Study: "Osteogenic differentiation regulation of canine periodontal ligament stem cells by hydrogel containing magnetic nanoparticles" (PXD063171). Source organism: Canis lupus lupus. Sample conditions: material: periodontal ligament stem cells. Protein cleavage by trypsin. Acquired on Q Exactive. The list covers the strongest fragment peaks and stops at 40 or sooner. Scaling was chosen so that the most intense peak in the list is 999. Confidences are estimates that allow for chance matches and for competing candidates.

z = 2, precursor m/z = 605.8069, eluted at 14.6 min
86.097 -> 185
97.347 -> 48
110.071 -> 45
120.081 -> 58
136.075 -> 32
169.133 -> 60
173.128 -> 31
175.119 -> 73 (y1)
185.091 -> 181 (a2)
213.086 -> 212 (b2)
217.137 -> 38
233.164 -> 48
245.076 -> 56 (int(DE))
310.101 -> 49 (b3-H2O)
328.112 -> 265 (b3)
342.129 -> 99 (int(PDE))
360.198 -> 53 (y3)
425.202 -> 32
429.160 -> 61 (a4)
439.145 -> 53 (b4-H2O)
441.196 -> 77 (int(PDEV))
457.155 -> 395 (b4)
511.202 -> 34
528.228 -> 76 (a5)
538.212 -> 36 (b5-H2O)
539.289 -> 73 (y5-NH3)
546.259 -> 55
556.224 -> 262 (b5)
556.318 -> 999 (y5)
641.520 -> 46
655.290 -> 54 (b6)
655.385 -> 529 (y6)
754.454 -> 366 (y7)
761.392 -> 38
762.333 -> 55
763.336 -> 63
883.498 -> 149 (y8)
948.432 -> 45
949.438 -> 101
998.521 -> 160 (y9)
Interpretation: DPDEVVPVGQR (firm, 99%)
Modified residues: none | Molecular formula: C51H83N15O19 | Precursor mass error: +0.2 ppm | Intensity explained: 81% | Observed mass: 1209.599 Da